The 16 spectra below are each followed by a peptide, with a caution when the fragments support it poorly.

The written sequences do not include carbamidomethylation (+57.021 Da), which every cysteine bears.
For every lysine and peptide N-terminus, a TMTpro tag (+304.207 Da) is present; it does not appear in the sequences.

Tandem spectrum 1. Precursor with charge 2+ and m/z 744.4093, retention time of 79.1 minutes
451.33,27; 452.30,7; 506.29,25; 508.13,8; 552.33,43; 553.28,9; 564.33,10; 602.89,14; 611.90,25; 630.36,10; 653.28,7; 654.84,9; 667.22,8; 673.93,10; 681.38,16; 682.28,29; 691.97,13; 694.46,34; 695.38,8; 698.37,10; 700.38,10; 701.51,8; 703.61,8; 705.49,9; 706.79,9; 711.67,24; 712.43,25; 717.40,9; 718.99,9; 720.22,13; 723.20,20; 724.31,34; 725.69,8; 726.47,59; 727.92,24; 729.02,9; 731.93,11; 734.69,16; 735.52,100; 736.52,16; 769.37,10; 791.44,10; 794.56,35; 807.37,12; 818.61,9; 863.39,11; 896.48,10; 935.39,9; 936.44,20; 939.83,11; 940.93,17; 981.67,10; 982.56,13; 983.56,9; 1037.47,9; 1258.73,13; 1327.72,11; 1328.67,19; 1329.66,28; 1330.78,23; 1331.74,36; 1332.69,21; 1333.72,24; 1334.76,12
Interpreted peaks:
- parent-H2O^2+, 735.52
- y2, 552.33
- y4, 794.56
- b3, 694.46
- y1, 451.33
- b5, 936.44
- y3, 681.38
- b4, 807.37
- y2 isotope, 553.28
- b6, 1037.47
- b3 isotope, 695.38
- y1 isotope, 452.30
Peptide call: CNDLETK
Certainty: 50%
Observed mass: 1486.804 Da

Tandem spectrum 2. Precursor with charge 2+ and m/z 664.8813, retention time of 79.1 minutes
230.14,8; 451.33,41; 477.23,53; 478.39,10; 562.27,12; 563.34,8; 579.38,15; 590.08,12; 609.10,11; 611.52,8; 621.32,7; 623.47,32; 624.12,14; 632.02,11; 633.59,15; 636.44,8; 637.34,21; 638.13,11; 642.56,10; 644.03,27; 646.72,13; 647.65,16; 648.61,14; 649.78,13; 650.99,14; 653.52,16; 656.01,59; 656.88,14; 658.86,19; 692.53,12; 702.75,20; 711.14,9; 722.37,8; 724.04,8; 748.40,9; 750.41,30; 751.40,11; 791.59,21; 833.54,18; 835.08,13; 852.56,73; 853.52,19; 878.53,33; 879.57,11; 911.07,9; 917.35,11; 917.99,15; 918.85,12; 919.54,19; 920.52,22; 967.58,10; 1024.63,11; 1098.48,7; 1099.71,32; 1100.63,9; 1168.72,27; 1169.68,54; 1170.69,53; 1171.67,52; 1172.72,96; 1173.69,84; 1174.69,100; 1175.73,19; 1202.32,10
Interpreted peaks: none
Peptide call: no peptide assigned
Observed mass: 1327.748 Da

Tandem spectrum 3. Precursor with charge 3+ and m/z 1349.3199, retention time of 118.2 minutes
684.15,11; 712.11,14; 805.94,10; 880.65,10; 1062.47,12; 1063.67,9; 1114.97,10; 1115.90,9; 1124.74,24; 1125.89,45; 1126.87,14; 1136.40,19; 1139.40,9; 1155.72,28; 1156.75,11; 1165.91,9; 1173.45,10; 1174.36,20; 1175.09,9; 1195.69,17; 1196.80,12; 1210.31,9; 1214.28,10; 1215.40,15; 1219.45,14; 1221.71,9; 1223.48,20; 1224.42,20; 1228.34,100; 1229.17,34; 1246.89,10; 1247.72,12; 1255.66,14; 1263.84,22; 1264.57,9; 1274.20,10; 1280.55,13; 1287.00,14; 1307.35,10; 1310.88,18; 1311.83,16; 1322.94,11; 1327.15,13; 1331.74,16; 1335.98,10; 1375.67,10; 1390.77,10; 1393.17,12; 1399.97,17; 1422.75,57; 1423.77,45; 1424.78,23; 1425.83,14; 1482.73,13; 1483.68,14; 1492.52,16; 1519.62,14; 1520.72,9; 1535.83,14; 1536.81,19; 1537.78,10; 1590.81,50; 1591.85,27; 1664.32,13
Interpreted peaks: none
Peptide call: not identified
Observed mass: 4044.938 Da

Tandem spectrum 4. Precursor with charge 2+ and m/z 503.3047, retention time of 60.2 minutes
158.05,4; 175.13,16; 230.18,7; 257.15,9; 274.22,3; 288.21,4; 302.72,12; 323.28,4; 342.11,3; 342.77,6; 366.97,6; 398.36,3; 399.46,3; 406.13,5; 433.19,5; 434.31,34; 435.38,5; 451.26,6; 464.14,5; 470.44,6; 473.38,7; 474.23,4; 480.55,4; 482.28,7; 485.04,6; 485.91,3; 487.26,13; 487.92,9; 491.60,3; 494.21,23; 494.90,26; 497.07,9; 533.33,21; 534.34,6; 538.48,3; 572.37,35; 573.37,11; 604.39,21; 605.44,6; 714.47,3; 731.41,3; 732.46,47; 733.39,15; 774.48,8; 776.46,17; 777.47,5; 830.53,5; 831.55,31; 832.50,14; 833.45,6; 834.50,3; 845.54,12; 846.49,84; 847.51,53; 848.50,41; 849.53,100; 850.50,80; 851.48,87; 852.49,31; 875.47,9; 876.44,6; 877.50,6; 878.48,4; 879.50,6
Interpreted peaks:
- y6, 572.37
- b1, 434.31
- b6, 831.55
- parent-H2O^2+, 494.21
- b3, 604.39
- y1, 175.13
- b6 isotope, 832.50
- y6 isotope, 573.37
- b5, 774.48
- b2-H2O, 473.38
- b3 isotope, 605.44
- b1 isotope, 435.38
- y1-NH3, 158.05
Peptide call: EGLLGGR
Certainty: 35%
Observed mass: 1004.595 Da

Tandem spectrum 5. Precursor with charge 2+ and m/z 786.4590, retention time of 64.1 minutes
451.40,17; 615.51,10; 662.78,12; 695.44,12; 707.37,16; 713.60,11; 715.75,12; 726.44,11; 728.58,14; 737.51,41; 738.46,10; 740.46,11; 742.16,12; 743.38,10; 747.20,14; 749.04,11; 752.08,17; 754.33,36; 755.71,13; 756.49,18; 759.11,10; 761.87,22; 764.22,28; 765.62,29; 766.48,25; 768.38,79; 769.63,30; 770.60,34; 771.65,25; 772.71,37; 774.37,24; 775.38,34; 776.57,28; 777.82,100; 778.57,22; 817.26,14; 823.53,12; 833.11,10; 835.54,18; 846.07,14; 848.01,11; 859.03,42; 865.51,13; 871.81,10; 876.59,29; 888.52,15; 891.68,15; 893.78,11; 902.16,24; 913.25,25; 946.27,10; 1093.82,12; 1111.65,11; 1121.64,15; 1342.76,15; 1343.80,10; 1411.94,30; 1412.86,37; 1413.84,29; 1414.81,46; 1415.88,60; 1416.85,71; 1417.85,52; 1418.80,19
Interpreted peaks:
- parent-H2O^2+, 777.82
- b3, 737.51
- y4, 835.54
- y1, 451.40
- y3, 707.37
- b6, 1121.64
- b4, 865.51
- y6, 1111.65
- b3 isotope, 738.46
Peptide call: RFEQQQK
Certainty: 25%
Observed mass: 1570.903 Da

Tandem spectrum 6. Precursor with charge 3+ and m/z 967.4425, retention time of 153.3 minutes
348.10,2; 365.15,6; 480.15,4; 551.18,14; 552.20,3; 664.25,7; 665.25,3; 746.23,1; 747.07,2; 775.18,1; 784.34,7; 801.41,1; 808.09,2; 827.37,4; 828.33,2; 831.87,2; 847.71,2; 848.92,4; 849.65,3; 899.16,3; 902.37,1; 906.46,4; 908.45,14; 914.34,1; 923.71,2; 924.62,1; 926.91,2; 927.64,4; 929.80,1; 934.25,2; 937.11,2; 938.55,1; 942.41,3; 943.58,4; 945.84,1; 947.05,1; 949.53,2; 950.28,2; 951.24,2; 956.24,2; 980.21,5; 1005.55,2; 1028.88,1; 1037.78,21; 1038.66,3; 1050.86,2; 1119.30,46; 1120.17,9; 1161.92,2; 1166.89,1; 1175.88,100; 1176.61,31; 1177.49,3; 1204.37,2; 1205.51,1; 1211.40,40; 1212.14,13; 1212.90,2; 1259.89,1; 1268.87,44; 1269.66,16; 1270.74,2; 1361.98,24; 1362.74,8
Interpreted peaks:
- b16^2+, 1175.88
- b15^2+, 1119.30
- b18^2+, 1268.87
- b17^2+, 1211.40
- y18-H2O^2+, 1176.61
- b19^2+, 1361.98
- b14^2+, 1037.78
- y4, 551.18
- y5, 664.25
- y2, 365.15
- b13^2+, 980.21
- b11^2+, 848.92
- b12^2+, 906.46
- y3, 480.15
- y6, 827.37
- y4 isotope, 552.20
- y5 isotope, 665.25
- y7, 942.41
- y6 isotope, 828.33
- b6, 1005.55
Peptide call: ILSEEEQEMFRDFDYIADWC
Certainty: 99%
Precursor mass error: +1.8 ppm | Backbone bonds with an ion: 10 of 19 | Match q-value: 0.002 | From protein: Serine/threonine-protein kinase N2 (PKN2, Q16513) | Location: 965-984 | Observed mass: 2899.306 Da

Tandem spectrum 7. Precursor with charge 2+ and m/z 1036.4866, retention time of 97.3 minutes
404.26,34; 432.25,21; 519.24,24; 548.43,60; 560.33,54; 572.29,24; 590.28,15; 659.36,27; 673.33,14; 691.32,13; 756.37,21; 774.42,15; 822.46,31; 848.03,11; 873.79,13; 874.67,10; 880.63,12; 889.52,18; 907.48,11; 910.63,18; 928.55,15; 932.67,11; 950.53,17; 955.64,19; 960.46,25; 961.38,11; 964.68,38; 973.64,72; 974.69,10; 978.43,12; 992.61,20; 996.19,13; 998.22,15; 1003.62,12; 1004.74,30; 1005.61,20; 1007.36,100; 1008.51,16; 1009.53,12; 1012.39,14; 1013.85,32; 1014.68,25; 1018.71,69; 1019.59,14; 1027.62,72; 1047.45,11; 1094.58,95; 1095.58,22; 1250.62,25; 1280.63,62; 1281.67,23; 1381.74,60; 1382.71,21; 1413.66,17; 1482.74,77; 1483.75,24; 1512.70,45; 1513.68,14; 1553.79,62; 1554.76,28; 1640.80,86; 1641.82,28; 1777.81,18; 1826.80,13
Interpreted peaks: none
Peptide call: no reliable match
Observed mass: 2070.959 Da

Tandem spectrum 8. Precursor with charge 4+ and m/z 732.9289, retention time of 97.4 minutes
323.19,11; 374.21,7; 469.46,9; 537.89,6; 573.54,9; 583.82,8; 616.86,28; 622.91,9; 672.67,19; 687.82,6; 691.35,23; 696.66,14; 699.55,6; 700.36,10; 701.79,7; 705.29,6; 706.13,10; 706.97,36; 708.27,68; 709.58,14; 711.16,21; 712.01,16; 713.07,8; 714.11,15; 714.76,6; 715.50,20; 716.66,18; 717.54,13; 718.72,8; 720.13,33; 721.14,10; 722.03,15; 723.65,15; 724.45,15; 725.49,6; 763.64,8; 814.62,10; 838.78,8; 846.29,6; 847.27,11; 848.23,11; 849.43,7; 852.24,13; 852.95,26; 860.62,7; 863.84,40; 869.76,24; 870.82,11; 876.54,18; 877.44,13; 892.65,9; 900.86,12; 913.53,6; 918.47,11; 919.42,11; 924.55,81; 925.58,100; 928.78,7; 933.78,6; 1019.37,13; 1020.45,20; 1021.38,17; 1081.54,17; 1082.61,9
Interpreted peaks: none
Peptide call: no reliable match
Observed mass: 2927.686 Da

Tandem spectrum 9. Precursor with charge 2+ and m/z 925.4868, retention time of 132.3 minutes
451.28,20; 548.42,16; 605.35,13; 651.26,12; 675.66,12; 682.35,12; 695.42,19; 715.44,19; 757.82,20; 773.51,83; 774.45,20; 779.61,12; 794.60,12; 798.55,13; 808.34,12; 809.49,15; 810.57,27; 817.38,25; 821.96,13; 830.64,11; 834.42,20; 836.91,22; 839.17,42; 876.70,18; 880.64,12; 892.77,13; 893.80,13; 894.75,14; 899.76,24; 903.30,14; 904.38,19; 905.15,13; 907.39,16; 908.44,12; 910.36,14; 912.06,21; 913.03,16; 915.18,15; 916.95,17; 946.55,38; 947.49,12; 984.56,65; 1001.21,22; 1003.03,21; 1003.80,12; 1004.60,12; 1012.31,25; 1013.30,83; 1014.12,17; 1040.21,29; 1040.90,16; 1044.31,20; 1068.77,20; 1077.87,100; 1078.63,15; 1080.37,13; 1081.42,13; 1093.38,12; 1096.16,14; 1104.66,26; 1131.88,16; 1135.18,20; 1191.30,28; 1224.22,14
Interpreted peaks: none
Peptide call: unassigned
Observed mass: 1848.959 Da

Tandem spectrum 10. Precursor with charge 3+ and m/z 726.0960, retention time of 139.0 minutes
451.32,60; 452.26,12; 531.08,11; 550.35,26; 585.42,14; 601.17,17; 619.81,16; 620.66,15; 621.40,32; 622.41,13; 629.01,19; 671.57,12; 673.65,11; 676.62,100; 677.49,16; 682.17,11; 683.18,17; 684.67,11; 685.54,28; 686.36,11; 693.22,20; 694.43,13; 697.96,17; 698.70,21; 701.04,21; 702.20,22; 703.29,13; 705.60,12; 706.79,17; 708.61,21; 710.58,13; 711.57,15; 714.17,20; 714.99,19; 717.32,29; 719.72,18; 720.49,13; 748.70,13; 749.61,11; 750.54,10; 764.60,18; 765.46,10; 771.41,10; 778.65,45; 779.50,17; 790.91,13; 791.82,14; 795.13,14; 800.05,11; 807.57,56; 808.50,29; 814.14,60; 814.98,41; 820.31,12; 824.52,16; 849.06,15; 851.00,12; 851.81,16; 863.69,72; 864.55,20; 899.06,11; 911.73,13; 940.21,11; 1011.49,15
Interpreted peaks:
- b12^2+, 863.69
- b11^2+, 814.14
- y1, 451.32
- y4, 807.57
- b10^2+, 778.65
- y3, 621.40
- y4 isotope, 808.50
- b9^2+, 685.54
- y2, 550.35
- b8^2+, 629.01
- b7^2+, 585.42
- y3 isotope, 622.41
- y1 isotope, 452.26
Peptide call: LFHPLEQSIWAVK
Certainty: 75%
Observed mass: 2175.266 Da

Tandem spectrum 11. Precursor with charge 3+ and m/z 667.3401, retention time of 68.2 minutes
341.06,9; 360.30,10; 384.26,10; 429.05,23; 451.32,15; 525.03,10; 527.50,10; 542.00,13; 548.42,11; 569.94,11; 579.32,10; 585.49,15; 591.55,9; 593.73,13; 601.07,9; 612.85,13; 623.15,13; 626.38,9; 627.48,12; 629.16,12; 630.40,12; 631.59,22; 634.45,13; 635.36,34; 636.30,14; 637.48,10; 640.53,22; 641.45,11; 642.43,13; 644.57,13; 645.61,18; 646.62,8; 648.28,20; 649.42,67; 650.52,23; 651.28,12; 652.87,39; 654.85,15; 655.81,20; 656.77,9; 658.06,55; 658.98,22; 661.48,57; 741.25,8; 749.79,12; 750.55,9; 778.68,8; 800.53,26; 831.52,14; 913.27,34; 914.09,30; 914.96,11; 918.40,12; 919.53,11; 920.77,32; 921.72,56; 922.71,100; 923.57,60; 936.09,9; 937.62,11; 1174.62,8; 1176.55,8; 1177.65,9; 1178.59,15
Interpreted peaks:
- parent-H2O^3+, 661.48
- b13^2+, 913.27
- b11^2+, 800.53
- b7^2+, 585.49
- y7, 831.52
- b8^2+, 642.43
- b6^2+, 542.00
- y8, 918.40
- b10^2+, 749.79
- y5, 630.40
- b3^2+, 360.30
Peptide call: REESYLSNSQTPER
Certainty: 65%
Observed mass: 1998.998 Da

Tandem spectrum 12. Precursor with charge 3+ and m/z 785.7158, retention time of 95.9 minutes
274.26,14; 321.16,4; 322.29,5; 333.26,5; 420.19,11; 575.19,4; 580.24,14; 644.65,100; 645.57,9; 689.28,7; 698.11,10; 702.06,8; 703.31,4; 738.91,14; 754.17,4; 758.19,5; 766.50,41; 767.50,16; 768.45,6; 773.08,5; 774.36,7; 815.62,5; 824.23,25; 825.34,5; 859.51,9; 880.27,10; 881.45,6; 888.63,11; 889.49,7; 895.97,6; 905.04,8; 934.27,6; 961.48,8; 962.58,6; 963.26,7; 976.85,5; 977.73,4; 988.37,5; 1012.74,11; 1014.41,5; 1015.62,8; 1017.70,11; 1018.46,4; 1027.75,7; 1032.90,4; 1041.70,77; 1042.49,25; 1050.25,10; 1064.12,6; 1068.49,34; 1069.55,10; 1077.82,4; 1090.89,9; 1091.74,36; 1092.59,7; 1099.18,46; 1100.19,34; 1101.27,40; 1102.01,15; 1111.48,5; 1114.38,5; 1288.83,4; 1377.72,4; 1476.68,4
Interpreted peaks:
- y11^2+, 644.65
- b15^2+, 1041.70
- y13^2+, 766.50
- b6, 1068.49
- b4 or y14^2+, 824.23
- y2, 274.26
- b2, 580.24
- y15^2+, 888.63
- b6-H2O, 1050.25
- b6 isotope, 1069.55
- b9^2+, 698.11
- b16^2+, 1090.89
- y8, 961.48
- y12^2+, 702.06
Peptide call: CDEDEDIGRPQVFSEVR
Certainty: 90%
Precursor mass error: +5.2 ppm | Backbone bonds with an ion: 7 of 16 | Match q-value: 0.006 | From protein: Cation-independent mannose-6-phosphate receptor (IGF2R, P11717) | Location: 1957-1973 | Observed mass: 2354.126 Da

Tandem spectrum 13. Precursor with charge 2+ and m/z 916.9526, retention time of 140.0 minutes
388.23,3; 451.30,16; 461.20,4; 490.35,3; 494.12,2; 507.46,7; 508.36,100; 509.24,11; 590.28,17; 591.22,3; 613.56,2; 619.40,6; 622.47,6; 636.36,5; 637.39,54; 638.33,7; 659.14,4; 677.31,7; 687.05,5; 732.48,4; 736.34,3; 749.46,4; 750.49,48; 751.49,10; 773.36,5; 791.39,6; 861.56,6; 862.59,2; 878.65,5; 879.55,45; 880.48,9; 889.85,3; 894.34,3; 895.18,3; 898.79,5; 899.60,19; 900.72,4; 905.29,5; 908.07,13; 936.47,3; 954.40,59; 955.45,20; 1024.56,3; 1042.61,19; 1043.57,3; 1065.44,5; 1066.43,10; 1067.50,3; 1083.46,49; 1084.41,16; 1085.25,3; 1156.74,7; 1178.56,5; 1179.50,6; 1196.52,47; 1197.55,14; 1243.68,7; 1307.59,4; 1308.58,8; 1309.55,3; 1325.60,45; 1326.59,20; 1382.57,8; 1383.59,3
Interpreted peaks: none
Peptide call: unknown
Observed mass: 1831.891 Da

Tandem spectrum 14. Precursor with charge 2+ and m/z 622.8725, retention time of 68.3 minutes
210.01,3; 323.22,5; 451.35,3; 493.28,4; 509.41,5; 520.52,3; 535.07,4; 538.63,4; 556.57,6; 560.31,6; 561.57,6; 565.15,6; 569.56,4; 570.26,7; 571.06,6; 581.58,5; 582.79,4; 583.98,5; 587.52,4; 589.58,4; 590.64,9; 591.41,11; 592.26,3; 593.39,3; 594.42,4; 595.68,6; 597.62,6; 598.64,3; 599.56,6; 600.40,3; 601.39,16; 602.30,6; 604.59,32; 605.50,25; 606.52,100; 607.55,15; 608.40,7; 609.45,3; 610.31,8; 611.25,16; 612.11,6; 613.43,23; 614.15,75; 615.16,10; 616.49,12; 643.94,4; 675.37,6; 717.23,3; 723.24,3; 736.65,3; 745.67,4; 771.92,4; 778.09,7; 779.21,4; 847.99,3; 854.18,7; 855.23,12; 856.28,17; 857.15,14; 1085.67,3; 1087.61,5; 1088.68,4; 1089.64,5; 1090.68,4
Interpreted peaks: none
Peptide call: none found
Observed mass: 1243.730 Da

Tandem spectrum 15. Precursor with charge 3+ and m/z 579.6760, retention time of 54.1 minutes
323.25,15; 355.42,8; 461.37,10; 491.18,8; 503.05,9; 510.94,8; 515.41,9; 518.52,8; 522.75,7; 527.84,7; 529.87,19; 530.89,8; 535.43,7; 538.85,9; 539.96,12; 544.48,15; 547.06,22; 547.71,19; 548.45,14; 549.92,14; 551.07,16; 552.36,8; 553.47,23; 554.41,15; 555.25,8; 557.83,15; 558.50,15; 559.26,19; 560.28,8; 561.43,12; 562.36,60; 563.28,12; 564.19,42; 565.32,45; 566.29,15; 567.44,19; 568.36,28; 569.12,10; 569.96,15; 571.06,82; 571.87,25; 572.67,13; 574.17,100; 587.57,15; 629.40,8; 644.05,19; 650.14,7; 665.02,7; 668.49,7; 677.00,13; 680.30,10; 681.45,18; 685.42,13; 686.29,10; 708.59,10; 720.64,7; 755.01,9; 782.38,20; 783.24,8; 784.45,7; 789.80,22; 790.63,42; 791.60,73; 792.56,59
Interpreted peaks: none
Peptide call: no confident match
Observed mass: 1736.006 Da

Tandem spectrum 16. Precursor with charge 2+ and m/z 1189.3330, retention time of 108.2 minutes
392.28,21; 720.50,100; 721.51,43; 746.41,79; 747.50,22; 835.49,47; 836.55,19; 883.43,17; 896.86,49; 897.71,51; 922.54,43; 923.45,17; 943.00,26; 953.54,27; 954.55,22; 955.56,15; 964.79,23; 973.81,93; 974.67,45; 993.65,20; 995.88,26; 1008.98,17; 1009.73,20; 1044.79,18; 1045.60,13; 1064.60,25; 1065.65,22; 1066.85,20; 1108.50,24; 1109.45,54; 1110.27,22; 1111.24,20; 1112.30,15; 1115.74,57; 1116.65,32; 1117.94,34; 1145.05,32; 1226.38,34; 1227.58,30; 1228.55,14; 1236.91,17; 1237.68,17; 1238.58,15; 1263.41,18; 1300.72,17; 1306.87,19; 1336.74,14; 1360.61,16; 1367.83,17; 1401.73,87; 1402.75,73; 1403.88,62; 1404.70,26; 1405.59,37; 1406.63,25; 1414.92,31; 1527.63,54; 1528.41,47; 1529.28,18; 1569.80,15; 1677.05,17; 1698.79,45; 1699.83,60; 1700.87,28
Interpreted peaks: none
Peptide call: unidentified
Observed mass: 2376.651 Da

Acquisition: Sample from Homo sapiens. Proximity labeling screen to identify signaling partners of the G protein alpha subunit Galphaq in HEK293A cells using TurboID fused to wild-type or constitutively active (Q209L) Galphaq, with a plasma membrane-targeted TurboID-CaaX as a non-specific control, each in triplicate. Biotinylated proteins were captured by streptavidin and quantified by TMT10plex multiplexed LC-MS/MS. Sample conditions: strain: HEK293A; material: cells; extract: streptavidin pulldown of biotinylated proteins; multiplexed conditions: Galphaq(Q209L)-TurboID, Galphaq(wild type)-TurboID, TurboID-CaaX control. The proteins had been digested by trypsin. Fragmentation was carried out by CID, with Orbitrap Fusion as the instrument. Expect fragment mass errors of up to 0.5 m/z.